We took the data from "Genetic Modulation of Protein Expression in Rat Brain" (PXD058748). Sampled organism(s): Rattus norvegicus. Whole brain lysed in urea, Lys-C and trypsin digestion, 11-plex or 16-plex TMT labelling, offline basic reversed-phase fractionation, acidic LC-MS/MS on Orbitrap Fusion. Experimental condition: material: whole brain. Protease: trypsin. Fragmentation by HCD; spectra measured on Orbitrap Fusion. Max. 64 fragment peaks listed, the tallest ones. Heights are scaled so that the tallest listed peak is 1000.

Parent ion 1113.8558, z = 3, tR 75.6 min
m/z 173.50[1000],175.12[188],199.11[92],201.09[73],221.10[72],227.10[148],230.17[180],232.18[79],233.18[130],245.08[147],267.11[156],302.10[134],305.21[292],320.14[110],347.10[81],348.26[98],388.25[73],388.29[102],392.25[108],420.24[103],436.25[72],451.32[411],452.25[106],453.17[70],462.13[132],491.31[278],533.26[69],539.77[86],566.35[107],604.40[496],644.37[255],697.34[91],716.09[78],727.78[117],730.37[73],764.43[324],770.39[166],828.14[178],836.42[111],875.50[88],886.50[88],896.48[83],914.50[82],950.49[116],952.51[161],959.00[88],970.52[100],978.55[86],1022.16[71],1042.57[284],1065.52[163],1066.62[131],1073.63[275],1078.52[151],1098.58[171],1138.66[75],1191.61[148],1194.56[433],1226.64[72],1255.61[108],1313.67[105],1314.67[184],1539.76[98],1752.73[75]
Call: [TMTpro]-SVLC[Carbamidomethyl]GEDEIAEDNPESQEM[Oxidation]LEEQLVR
Match probability: 0.90
Molecular formula: C131[13C]7H224N34[15N]2O55S2
Mass error: +0.0 ppm
Intensity explained: 35%
Bonds covered: 10 of 25
Species: Rattus norvegicus
Fragment matches: 175.12 -> y1, 644.37 -> y5, 886.50 -> y7, 392.25 -> b1, 491.31 -> b2, 604.40 -> b3, 764.43 -> b4, 950.49 -> b6, 1065.52 -> b7, 1194.56 -> b8, 1098.58 -> y9-64, 1226.64 -> y10-64, 1313.67 -> y11-64, 1539.76 -> y13-64, 302.10 -> int GED, 347.10 -> int C[Carbamidomethyl]GE, 462.13 -> int C[Carbamidomethyl]GED, 305.21 -> cleaved tag